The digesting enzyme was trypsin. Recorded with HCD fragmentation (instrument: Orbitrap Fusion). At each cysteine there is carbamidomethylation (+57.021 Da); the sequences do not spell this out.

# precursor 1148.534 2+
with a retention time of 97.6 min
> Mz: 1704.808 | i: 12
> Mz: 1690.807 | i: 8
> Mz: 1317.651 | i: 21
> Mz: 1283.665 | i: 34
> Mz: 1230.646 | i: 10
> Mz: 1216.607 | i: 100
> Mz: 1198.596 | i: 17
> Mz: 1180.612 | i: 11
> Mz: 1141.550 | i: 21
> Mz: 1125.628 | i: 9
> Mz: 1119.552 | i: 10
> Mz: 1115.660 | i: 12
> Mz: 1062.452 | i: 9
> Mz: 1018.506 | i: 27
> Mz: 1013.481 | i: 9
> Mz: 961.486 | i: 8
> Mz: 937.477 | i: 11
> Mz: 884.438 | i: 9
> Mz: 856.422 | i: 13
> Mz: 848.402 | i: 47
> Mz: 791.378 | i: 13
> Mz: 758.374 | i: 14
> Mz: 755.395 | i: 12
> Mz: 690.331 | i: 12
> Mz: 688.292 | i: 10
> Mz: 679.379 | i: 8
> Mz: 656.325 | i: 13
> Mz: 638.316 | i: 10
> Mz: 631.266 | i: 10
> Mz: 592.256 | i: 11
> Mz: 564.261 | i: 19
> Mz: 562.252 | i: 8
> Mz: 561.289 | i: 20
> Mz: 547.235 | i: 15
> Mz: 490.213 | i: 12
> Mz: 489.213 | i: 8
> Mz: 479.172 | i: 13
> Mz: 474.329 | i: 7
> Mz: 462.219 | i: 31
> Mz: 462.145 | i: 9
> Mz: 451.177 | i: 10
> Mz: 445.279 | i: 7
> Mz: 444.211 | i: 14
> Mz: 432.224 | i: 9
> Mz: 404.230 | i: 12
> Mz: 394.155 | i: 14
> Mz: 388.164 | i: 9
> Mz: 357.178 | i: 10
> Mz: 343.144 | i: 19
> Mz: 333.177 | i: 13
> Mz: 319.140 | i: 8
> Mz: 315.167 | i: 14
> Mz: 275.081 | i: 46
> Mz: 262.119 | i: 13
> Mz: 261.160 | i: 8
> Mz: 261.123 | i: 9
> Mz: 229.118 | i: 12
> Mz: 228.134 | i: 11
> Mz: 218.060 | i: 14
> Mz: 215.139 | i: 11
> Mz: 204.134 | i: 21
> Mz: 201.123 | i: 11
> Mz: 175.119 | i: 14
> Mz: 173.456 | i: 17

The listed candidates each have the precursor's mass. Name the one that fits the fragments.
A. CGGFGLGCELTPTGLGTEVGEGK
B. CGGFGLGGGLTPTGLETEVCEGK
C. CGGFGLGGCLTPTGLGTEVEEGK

Pick C, CGGFGLGGCLTPTGLGTEVEEGK. Matched b and y ions stand at 7 for A, 7 for B and 17 for C.

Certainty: almost certain
Peak assignments: internal EV-28 = 201.123, y2 = 204.134, internal LT = 215.139, b2 = 218.060, internal GLG = 228.134, internal EV = 229.118, internal GGF = 262.119, b3 = 275.081, y3-18 = 315.167, internal GGFG = 319.140, y3 = 333.177, internal TPTG = 357.178, internal LGGC = 388.164, y4-18 = 444.211, a5 = 451.177, y4 = 462.219, b5 = 479.172, y5 = 561.289, a6 = 564.261, b6 = 592.256, b7-18 = 631.266, b8-18 = 688.292, y6 = 690.331, y7 = 791.378, y8 = 848.402, y9 = 961.486, y10 = 1018.506, b11-18 = 1062.452, y11 = 1119.552, y12-18 = 1198.596, y12 = 1216.607, y13 = 1317.651, y17 = 1704.808